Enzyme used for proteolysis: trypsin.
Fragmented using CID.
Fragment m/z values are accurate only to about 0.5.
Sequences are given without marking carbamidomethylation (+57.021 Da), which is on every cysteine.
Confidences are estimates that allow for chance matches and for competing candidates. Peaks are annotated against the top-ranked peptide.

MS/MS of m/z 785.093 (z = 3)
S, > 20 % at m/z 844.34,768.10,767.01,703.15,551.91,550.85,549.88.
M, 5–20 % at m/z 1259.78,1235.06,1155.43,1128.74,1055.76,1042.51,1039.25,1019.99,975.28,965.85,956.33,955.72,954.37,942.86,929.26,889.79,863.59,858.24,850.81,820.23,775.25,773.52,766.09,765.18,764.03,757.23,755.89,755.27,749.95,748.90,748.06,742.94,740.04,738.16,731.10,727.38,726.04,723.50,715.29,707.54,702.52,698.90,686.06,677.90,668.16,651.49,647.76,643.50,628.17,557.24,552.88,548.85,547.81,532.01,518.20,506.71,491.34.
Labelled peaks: 557.24: y5 | 628.17: y6 | 715.29: y7 | 844.34: y8 | 975.28: y18++ | 1039.25: y20++ | 518.20: b5 | 686.06: b7 | 929.26: b9 | 1042.51: b10 | 1155.43: b11 | 698.90: b13++ | 755.27: b14++ | 863.59: b16++ | 955.72: b18++ | 1019.99: b19++ | 1055.76: b20++ | 668.16: b7-H2O | 889.79: b17-H2O++
Putative peptide: FEGALPADQLILQIESALEAPK - 99%
Mods: none; Calculated monoisotopic mass: 2352.2577 Da; Backbone bonds with an ion: 15 of 21; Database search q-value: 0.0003; Stretches of unproven order: F1-E2, G3-A4, P6-A7, D8-Q9, L12-Q13, P21-K22